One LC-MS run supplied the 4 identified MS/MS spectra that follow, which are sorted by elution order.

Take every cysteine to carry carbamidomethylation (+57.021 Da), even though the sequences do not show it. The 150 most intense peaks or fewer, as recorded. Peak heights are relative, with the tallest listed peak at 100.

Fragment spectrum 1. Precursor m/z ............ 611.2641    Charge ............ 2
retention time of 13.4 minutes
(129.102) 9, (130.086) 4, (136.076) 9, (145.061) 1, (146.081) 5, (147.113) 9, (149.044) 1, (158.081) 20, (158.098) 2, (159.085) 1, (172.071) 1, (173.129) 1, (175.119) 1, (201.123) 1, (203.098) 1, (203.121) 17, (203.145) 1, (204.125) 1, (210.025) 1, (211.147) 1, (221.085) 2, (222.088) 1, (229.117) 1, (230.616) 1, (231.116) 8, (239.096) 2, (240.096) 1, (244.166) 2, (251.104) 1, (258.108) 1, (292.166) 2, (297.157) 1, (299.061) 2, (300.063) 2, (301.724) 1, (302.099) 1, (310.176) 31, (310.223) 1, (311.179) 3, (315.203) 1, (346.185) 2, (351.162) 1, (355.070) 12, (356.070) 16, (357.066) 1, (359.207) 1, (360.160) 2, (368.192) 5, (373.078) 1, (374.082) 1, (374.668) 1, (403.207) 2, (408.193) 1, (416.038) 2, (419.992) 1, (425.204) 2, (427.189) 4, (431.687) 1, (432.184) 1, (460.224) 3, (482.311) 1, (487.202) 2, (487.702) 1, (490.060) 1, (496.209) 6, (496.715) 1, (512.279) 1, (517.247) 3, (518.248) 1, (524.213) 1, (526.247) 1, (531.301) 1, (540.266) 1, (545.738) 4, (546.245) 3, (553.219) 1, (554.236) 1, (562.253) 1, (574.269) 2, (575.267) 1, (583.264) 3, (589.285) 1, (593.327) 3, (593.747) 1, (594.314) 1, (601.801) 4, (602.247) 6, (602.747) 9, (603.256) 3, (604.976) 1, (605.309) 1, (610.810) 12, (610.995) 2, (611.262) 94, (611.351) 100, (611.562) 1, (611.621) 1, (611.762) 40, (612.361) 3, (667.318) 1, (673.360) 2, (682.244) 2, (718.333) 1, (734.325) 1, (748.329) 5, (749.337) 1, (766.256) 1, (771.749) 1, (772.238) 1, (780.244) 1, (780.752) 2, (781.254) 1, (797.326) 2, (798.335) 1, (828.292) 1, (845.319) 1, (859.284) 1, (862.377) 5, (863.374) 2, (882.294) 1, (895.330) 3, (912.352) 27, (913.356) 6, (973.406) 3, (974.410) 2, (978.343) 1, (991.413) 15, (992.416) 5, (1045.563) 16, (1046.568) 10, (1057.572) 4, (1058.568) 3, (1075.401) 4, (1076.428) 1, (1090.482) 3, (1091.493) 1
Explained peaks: y_1 +K = 147.113, y_2 +Y = 310.176, y_3 +D = 425.204, y_4 +E = 554.236, y_6 +HG = 748.329, y_6^2 = 374.668, y_7 +N = 862.377, y_7^2 = 431.687, y_8 +E = 991.413, y_8^2 = 496.209, y_9 +V = 1090.482, y_9^2 = 545.738, b_2 +MV = 231.116, b_3 +E = 360.160, b_7 = 797.326, b_8 +D = 912.352, b_9 +Y = 1075.401, y_1-H2O = 129.102, y_1-NH3 = 130.086, y_2-H2O = 292.166, y_8-H2O = 973.406, y_8-H2O^2 = 487.202, b_8-NH3 = 895.330, a_2 = 203.121, prec-NH3^2 = 602.747, prec^2 = 611.262, int(VE-CO) = 201.123, int(VE) = 229.117, int(GED) = 302.099, immonium Y = 136.076, a_2 13C = 204.125, y_2 13C = 311.179, y_8-H2O^2 13C = 487.702, y_8^2 13C = 496.715, y_6 13C = 749.337, b_7 13C = 798.335, y_7 13C = 863.374, b_8 13C = 913.356, y_8-H2O 13C = 974.410, y_8 13C = 992.416, y_9 13C = 1091.493
Leading candidate: MVENHGEDYK [99%]
Residues whose order the peaks leave open: H5-G6

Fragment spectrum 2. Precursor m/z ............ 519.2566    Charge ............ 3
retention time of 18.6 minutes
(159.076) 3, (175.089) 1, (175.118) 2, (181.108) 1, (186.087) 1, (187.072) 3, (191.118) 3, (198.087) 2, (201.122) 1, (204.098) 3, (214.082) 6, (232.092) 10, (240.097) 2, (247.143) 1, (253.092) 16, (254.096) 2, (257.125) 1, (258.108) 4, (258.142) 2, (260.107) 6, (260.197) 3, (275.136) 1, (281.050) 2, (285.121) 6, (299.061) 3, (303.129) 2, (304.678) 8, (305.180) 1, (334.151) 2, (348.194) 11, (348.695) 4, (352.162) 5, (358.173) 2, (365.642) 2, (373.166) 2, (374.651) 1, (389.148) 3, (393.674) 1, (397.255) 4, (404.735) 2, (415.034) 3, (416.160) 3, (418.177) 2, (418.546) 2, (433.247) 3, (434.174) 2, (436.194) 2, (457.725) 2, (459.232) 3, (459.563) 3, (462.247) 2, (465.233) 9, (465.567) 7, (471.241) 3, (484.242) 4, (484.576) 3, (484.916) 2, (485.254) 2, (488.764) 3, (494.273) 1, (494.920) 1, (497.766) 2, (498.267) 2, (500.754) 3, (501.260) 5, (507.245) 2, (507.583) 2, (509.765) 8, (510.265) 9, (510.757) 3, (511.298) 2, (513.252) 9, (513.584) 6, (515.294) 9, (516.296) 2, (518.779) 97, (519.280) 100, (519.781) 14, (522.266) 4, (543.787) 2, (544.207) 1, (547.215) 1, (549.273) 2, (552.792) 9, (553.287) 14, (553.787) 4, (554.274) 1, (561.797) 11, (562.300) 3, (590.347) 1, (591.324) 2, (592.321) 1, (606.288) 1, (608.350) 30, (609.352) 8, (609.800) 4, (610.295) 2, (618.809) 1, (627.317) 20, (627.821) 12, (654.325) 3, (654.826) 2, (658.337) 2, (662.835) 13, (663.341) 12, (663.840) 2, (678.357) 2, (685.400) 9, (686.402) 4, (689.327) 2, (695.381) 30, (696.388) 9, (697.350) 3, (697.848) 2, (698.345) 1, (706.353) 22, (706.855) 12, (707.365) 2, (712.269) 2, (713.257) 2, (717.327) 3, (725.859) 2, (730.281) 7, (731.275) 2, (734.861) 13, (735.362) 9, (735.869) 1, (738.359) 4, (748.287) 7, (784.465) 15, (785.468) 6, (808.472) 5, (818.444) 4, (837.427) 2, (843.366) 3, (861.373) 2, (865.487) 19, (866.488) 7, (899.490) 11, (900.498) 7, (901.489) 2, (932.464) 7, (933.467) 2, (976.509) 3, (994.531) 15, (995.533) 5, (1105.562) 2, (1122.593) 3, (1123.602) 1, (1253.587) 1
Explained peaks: y_2 +LK = 260.197, y_3 +H = 397.255, y_4 +N = 511.298, y_5 +P = 608.350, y_5^2 = 304.678, y_6 +S = 695.381, y_6^2 = 348.194, y_7 +L = 808.472, y_7^2 = 404.735, y_8 +G = 865.487, y_8^2 = 433.247, y_9 +E = 994.531, y_9^2 = 497.766, y_10 +Q = 1122.593, y_10^2 = 561.797, y_11^2 +M = 627.317, y_12^2 +A = 662.835, y_13^2 +S = 706.353, y_14^2 +G = 734.861, b_3 +SGS = 232.092, b_4 +A = 303.129, b_5 +M = 434.174, b_8 +QEG = 748.287, b_9 +L = 861.373, y_4-NH3 = 494.273, y_5-NH3 = 591.324, y_6-NH3 = 678.357, y_9-H2O = 976.509, y_9-H2O^2 = 488.764, y_10-NH3 = 1105.562, y_10-H2O^2 = 552.792, y_10-NH3^2 = 553.287, y_11-NH3^2 = 618.809, y_12-NH3^2 = 654.325, y_13-H2O^2 = 697.350, y_14-H2O^2 = 725.859, b_3-H2O = 214.082, b_4-H2O = 285.121, b_5-H2O = 416.160, b_8-H2O = 730.281, b_9-H2O = 843.366, a_3 = 204.098, a_4 = 275.136, prec-H2O^3 = 513.252, int(SA) = 159.076, int(EG) = 187.072, int(LS) = 201.122, int(QE-H2O) = 240.097, int(QE) = 258.108, int(GLS) = 258.142, int(MQ) = 260.107, int(MQE) = 389.148, int(SAMQ) = 418.177, int(SPNH) = 436.194, int(PNHL) = 462.247, y_5^2 13C = 305.180, y_6^2 13C = 348.695, y_9^2 13C = 498.267, prec-H2O^3 13C = 513.584, y_10-NH3^2 13C = 553.787, y_10^2 13C = 562.300, y_5 13C = 609.352, y_11^2 13C = 627.821, y_12-NH3^2 13C = 654.826, y_12^2 13C = 663.341, y_12^2 13C2 = 663.840, y_6 13C = 696.388, y_13-H2O^2 13C = 697.848, y_13-H2O^2 13C2 = 698.345, y_13^2 13C = 706.855, y_14^2 13C = 735.362, y_14^2 13C2 = 735.869, y_8 13C = 866.488, y_9 13C = 995.533, y_10 13C = 1123.602
Leading candidate: SGSAMQEGLSPNHLK [99%]
Residues whose order the peaks leave open: L14-K15

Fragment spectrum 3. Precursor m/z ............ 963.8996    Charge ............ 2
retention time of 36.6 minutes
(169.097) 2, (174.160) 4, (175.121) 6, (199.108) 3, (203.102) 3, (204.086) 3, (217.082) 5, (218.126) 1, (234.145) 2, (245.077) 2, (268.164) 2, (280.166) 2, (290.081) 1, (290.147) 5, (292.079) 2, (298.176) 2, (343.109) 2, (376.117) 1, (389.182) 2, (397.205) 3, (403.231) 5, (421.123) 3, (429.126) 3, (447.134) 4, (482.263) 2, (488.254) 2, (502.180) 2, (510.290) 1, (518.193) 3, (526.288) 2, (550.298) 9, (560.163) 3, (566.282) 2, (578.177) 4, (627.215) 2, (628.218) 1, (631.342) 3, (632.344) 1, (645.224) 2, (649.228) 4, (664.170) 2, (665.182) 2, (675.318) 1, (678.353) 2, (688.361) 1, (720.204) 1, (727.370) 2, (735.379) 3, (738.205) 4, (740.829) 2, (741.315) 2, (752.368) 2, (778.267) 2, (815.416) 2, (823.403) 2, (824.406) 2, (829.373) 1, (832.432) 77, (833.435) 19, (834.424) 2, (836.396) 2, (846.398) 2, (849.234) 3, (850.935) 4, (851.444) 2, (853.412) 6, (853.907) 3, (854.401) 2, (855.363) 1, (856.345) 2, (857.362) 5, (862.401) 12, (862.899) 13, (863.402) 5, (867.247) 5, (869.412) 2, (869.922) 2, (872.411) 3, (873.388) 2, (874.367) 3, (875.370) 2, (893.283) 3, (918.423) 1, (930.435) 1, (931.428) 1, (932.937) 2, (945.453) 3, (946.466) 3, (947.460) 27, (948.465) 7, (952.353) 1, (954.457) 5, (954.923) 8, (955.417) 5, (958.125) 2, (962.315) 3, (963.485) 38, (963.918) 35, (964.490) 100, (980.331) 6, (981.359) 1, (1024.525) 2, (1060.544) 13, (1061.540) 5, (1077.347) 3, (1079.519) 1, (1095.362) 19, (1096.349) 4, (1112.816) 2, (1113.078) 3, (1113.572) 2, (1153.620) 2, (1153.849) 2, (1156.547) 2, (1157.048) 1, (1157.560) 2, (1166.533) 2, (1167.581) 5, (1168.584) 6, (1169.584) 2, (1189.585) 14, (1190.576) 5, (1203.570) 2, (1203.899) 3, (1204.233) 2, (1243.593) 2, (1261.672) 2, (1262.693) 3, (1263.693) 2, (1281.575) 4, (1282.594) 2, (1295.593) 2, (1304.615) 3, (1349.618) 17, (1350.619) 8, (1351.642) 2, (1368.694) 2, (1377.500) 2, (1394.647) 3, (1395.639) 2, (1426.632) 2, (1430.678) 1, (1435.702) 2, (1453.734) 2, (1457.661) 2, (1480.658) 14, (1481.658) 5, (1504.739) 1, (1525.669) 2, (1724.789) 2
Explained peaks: y_1 +R = 175.121, y_2 +D = 290.147, y_3 +I = 403.231, y_4 +F = 550.298, y_5 +Q = 678.353, y_6 +G = 735.379, y_7 +P = 832.432, y_8 +D = 947.460, y_9 +L = 1060.544, y_10 +E = 1189.585, y_11 +C = 1349.618, y_11^2 = 675.318, y_12 +M = 1480.658, y_12^2 = 740.829, b_4 = 447.134, b_5 +M = 578.177, b_6 +C = 738.205, b_7 +E = 867.247, b_8 +L = 980.331, b_9 +D = 1095.362, b_12 +PGQ = 1377.500, y_8-NH3 = 930.435, b_4-H2O = 429.126, b_5-H2O = 560.163, b_6-H2O = 720.204, b_7-H2O = 849.234, b_9-H2O = 1077.347, int(N(+0.98)E-CO) = 217.082, int(N(+0.98)E) = 245.077, int(CE) = 290.081, int(MC) = 292.079, int(N(+0.98)EM) = 376.117, int(EMC) = 421.123, int(CELD) = 518.193, y_7 13C = 833.435, y_8 13C = 948.465, y_9 13C = 1061.540, y_11 13C = 1350.619, y_12 13C = 1481.658
Leading candidate: SDN(+0.98)EMCELDPGQFIDR [95%]
Residues whose order the peaks leave open: S1-E4

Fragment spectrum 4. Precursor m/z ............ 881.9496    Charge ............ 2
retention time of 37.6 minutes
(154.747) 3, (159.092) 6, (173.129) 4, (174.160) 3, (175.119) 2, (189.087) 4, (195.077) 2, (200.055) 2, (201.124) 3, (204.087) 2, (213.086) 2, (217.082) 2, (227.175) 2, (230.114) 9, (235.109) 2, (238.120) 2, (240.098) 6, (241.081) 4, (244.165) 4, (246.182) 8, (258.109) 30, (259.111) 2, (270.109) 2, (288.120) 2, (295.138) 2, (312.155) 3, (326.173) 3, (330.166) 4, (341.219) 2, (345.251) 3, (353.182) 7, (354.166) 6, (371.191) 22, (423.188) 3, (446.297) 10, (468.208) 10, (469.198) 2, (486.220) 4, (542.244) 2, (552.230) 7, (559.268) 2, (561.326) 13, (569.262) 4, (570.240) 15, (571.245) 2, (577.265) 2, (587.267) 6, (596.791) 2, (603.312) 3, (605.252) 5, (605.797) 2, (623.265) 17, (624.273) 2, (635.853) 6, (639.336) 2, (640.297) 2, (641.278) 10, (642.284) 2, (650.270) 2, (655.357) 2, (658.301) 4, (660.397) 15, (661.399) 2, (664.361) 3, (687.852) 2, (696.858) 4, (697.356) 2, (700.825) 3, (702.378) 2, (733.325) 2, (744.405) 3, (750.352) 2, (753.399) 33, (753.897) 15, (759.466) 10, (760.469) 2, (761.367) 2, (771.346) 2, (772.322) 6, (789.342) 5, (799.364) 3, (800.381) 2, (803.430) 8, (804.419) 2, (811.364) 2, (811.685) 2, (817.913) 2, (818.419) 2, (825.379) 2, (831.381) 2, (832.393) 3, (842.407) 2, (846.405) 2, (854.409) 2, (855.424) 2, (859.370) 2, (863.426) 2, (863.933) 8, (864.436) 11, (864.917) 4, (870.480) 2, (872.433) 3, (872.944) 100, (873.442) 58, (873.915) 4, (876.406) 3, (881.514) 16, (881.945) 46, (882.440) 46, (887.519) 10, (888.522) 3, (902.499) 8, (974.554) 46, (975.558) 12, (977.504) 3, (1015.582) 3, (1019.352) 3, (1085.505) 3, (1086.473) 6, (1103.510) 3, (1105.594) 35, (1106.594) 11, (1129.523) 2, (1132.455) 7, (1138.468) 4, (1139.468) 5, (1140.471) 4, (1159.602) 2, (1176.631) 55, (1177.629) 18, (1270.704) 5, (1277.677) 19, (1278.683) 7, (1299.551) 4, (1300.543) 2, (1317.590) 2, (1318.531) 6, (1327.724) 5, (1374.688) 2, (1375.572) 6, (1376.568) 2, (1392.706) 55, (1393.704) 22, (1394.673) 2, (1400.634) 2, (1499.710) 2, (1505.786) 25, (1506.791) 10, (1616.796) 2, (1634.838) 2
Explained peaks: y_2 +VK = 246.182, y_3 +V = 345.251, y_4 +T = 446.297, y_5 +D = 561.326, y_6 +V = 660.397, y_7 +V = 759.466, y_8 +Q = 887.519, y_9 +S = 974.554, y_10 +M = 1105.594, y_11 +A = 1176.631, y_12 +T = 1277.677, y_12^2 = 639.336, y_13 +N(+0.98) = 1392.706, y_13^2 = 696.858, y_14 +L = 1505.786, y_14^2 = 753.399, y_15 +E = 1634.838, y_15^2 = 817.913, b_2 +QE = 258.109, b_3 +L = 371.191, b_4 +N(+0.98) = 486.220, b_5 +T = 587.267, b_6 +A = 658.301, b_7 +M = 789.342, b_10 +SQV = 1103.510, b_12 +VD = 1317.590, b_15 +TVV = 1616.796, y_11-NH3 = 1159.602, y_13-H2O = 1374.688, y_13-H2O^2 = 687.852, b_2-H2O = 240.098, b_2-NH3 = 241.081, b_3-H2O = 353.182, b_3-NH3 = 354.166, b_4-H2O = 468.208, b_4-NH3 = 469.198, b_5-H2O = 569.262, b_5-NH3 = 570.240, b_6-H2O = 640.297, b_6-NH3 = 641.278, b_7-NH3 = 772.322, b_10-H2O = 1085.505, b_10-NH3 = 1086.473, b_13-H2O = 1400.634, b_14-H2O = 1499.710, a_2 = 230.114, prec-H2O^2 = 872.944, prec^2 = 881.945, int(TV-CO) = 173.129, int(N(+0.98)T-CO) = 189.087, int(TV) = 201.124, int(N(+0.98)T) = 217.082, int(N(+0.98)TA-H2O) = 270.109, int(N(+0.98)TA) = 288.120, int(LN(+0.98)T-H2O) = 312.155, int(LN(+0.98)T) = 330.166, b_2 13C = 259.111, b_5-NH3 13C = 571.245, b_6-NH3 13C = 642.284, y_6 13C = 661.399, y_13^2 13C = 697.356, y_14^2 13C = 753.897, y_7 13C = 760.469, y_15^2 13C = 818.419, prec-H2O^2 13C = 873.442, prec^2 13C = 882.440, y_8 13C = 888.522, y_9 13C = 975.558, y_10 13C = 1106.594, y_11 13C = 1177.629, y_12 13C = 1278.683, y_13 13C = 1393.704, y_14 13C = 1506.791
Leading candidate: QELN(+0.98)TAMSQVVDTVVK [99%]
Residues whose order the peaks leave open: none

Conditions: The sample was prepared from Mus musculus. The study asks whether lineage-specific repressors such as PROX1 actively suppress alternative cell fates to safeguard hepatocyte identity and prevent liver cancer. For the proteomics part, PROX1 was immunoprecipitated from nuclear lysates of mouse liver and hippocampus, with control IgG pull-downs, to identify PROX1 interaction partners. The sample: strain: C57BL/6N; extract: nuclear lysate immunoprecipitation. Enzymatic digestion was performed using trypsin. Note that the data were acquired on Orbitrap Exploris 480 with HCD fragmentation.